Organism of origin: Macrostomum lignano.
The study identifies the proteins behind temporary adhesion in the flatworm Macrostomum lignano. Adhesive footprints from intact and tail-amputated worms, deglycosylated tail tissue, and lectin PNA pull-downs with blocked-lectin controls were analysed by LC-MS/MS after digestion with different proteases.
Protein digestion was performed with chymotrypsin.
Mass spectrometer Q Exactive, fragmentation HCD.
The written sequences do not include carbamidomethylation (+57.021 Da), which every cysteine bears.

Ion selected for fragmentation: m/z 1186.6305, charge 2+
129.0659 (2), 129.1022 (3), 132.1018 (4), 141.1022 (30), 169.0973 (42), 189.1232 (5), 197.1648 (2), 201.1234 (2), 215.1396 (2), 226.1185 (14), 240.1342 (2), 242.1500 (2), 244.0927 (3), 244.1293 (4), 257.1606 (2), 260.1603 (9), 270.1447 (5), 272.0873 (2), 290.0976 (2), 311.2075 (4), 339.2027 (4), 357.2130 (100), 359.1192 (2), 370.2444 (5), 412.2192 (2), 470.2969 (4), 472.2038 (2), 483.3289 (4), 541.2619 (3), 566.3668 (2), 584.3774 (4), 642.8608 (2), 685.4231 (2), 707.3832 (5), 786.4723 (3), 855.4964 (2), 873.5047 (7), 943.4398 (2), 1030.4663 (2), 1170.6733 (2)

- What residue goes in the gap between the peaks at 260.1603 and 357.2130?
  The separation is 97.0527, consistent with proline (P) at residue mass 97.0528.

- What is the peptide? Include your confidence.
  KQILTTTSPSLNELSSDSLPAGL [99%]

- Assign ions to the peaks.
  y4: 357.21
internal-PA: 169.10
internal-PA-CO: 141.10
internal-PAG: 226.12
y3: 260.16
b8: 873.50
b13²⁺: 707.38
y2: 189.12
b3: 370.24
b4: 483.33
b5: 584.38
y1: 132.10
y5: 470.30
y4-H2O: 339.20
b7: 786.47
internal-NE: 244.09
internal-PSLNE: 541.26
internal-SSD-H2O: 272.09
b8-H2O: 855.50
b5-H2O: 566.37
internal-PSLN: 412.22
y3-H2O: 242.15
b11: 1170.67
internal-SSD: 290.10
internal-LT: 215.14
b6: 685.42
b2-NH3: 240.13
internal-AG: 129.07
internal-SL: 201.12
b2: 257.16
b12²⁺: 642.86

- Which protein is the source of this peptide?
  VWFD domain-containing protein (A0A1I8H5S9), residues 2101 to 2123 (not unique: other genes encoding it, 3).

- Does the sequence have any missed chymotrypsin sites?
  Total missed: 3 (after L4, L11 and L14).

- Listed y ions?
  y1, y2, y3, y4 and y5.

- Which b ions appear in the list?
  b2, b3, b4, b5, b6, b7, b8, b11, b12 and b13.